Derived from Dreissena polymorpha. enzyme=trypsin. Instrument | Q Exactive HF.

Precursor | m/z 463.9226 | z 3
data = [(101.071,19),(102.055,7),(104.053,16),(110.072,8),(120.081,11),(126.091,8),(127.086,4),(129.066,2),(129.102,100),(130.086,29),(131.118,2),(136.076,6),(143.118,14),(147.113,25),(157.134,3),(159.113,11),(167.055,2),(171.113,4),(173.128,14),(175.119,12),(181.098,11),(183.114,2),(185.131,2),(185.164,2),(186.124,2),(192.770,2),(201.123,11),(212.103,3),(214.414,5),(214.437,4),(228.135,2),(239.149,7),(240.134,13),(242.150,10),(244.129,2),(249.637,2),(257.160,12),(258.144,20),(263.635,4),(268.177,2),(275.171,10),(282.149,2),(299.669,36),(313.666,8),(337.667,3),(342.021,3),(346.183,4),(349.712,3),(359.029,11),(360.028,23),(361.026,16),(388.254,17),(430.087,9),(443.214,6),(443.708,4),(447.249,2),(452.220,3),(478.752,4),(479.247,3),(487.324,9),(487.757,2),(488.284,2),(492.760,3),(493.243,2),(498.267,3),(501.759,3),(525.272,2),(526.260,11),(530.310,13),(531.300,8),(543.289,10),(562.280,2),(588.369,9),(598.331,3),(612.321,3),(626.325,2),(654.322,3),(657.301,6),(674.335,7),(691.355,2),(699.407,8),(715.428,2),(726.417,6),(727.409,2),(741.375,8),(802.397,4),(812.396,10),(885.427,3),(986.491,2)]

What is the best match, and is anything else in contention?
{"KREEMQTVLQK": "99%"}

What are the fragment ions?
- imm(Q), 101.071
- imm(E), 102.055
- imm(M), 104.053
- y1-H2O, 129.102
- y1-NH3, 130.086
- y1, 147.113
- y2-H2O, 257.160
- y2-NH3, 258.144
- b4-NH3^2, 263.635
- b2-NH3, 268.177
- y2, 275.171
- b5^2, 337.667
- y6-H2O^2, 349.712
- y3, 388.254
- b7-H2O^2, 443.214
- b7-NH3^2, 443.708
- b7^2, 452.220
- y4, 487.324
- b8-H2O^2, 492.760
- b8-NH3^2, 493.243
- b8^2, 501.759
- b4-H2O, 525.272
- b4-NH3, 526.260
- b4, 543.289
- y5, 588.369
- b5-NH3, 657.301
- b5, 674.335
- y6-NH3, 699.407
- b6, 802.397
- b7-H2O, 885.427

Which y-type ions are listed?
y1, y2, y3, y4 and y5.

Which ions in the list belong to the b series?
b4, b5, b6, b7 and b8.

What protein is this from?
Large ribosomal subunit protein eL36 (DPMN_048300, A0A9D4DAZ4), residues 89 to 99.

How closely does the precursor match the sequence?
Against the calculated m/z of 463.9221, the error is +1.0 ppm.